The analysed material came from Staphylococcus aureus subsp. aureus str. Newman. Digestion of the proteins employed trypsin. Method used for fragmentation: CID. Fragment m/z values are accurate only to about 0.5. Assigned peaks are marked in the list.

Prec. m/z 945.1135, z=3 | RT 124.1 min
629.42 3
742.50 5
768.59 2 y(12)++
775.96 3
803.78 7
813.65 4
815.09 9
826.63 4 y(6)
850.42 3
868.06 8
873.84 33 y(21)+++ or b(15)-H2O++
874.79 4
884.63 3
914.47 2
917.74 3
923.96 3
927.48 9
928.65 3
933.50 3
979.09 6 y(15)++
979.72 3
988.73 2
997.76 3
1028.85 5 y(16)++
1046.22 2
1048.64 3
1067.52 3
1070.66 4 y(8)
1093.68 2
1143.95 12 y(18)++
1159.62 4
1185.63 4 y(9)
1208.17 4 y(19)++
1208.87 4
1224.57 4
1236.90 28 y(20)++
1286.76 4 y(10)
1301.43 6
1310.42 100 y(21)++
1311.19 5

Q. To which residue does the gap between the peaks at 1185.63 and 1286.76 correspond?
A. A difference of 101.13 is observed; it matches threonine (T), residue mass 101.05.

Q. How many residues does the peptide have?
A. Its length is 23 residues.

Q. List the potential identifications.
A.
* TIFGETEVEEYK[+8.0142]LTDEDWENIEK[+8.0142] [very high, 99%]

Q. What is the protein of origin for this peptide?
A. Lipoate--protein ligase 1 (SAV1028, A0A0H3JR16), residues 205 to 227.

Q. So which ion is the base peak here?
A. The m/z 1310.42 peak is y(21)++, meaning the last 21 residues (FGETEVEEYKLTDEDWENIEK), charge 2+.

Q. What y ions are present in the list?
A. y6, y8, y9, y10, y12, y15, y16, y18, y19, y20 and y21.

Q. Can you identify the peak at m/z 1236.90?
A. m/z 1236.90 is labelled y(20)++, which refers to the last 20 residues (GETEVEEYKLTDEDWENIEK), charge 2+.